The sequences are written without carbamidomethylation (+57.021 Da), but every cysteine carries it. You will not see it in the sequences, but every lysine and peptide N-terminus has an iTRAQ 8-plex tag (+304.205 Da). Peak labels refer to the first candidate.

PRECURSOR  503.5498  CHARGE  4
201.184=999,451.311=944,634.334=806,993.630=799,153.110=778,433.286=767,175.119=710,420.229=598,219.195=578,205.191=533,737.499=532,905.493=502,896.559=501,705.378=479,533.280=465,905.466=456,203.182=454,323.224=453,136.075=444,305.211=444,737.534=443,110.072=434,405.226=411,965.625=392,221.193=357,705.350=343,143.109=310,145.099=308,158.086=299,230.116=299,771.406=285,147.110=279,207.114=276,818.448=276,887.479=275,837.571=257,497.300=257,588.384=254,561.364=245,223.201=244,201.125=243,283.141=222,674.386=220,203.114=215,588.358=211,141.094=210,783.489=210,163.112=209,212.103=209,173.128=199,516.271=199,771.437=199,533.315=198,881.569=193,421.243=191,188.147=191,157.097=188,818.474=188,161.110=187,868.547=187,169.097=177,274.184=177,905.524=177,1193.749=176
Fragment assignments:
y1: 175.119
y3++: 203.114
y2: 274.184
cleaved tag: 305.211
y3: 405.226
b2++: 433.286
y4: 533.280
y5: 634.334
y6: 705.378
b1: 737.499
y7: 818.448
a2: 837.571
y8-H2O: 887.479
y8: 905.493
a3: 965.625
b3: 993.630
b5: 1193.749
Assignment: KQQISLATQMVR
Match confidence: 0.99
Mods: only the fixed ones | Chemical formula: C73[13C]14H155N25[15N]2O24S | Calculated monoisotopic mass: 2010.1869 Da | Intensity explained: 33% | Cleavages seen: 11 of 11 | Protein: T-complex protein 1 subunit epsilon (CCT5, A0ABI7YZ56) | Protein positions: 514-525 | Protein's organism: Felis catus | Measured neutral mass: 2010.170 Da | Residues whose order the peaks leave open: none

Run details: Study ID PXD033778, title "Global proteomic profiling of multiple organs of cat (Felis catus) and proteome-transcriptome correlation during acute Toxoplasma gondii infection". Material from Felis catus was analysed. Experimental condition: time: 7 days post-infection. The digest was prepared with trypsin. The peptides were measured on TripleTOF 5600.